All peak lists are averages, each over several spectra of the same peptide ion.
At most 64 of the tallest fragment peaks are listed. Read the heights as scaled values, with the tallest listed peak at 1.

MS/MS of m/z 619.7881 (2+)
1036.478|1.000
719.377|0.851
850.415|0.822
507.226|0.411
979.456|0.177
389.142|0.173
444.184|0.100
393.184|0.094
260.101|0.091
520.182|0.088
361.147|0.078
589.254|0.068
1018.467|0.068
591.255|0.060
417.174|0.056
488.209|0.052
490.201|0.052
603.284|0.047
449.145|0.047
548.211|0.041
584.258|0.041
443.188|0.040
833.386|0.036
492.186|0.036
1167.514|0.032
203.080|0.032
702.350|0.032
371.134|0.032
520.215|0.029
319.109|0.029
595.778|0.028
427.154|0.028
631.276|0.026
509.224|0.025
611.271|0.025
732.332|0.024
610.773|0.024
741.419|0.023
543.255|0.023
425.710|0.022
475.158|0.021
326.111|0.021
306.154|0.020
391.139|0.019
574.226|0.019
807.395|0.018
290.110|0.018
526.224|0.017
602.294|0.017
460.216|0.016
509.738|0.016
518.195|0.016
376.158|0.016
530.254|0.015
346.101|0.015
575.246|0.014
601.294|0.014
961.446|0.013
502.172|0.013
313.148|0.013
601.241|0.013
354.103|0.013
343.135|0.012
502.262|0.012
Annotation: 306.154 [y_2], 393.184 [y_3], 507.226 [y_4], 719.377 [y_6], 850.415 [y_7], 425.710 [y_7++], 979.456 [y_8], 1036.478 [y_9], 1167.514 [y_10], 584.258 [y_10++], 203.080 [b_2], 260.101 [b_3], 389.142 [b_4], 520.182 [b_5], 732.332 [b_7], 376.158 [y_3-NH3], 490.201 [y_4-NH3], 602.294 [y_5-H2O], 603.284 [y_5-NH3], 702.350 [y_6-NH3], 833.386 [y_7-NH3], 961.446 [y_8-H2O], 1018.467 [y_9-H2O], 509.738 [y_9-H2O++], 575.246 [y_10-H2O++], 371.134 [b_4-H2O], 502.172 [b_5-H2O], 601.241 [b_6-H2O], 361.147 [a_4], 492.186 [a_5], 610.773 [precursor-H2O++], 611.271 [precursor-NH3++], 417.174 [GEMV internal], 449.145 [MGEM internal]
Proposed sequence: AMGEMVINSMR (very strong, 99%)
Chemical formula: C49H87N15O16S3 | Monoisotopic mass: 1237.5617 Da

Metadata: Derived from Zea mays. Fragmentation = CID.